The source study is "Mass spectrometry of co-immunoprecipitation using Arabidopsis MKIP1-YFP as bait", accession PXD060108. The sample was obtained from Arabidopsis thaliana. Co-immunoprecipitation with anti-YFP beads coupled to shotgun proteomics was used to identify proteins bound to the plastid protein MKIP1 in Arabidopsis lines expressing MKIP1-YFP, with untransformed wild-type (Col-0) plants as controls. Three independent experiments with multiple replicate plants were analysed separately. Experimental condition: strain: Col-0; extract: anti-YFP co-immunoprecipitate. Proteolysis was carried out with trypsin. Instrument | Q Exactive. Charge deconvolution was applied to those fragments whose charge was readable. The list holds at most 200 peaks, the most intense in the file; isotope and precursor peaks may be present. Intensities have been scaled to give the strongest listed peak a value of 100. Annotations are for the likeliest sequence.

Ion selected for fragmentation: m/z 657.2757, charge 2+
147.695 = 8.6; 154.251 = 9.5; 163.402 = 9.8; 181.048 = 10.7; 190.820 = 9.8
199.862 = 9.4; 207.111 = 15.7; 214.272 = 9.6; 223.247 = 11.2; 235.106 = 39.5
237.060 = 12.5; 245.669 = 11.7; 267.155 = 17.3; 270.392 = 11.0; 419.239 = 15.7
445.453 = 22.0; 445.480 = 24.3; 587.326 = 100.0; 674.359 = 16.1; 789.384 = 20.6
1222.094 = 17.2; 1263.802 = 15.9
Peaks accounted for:
| m/z | ion |
|---|---|
| 235.11 | a2 |
| 419.24 | y3 |
| 587.33 | y5 |
| 674.36 | y6 |
| 789.38 | y7 |
Call: DFDM(+15.99)DSPAPFR, probability 90%
PTMs: oxidation on M4; Molecular formula: C57H80N14O20S; Calculated mass: 1312.5394 Da; Precursor mass error: -1.9 ppm; Bonds covered: 4 of 10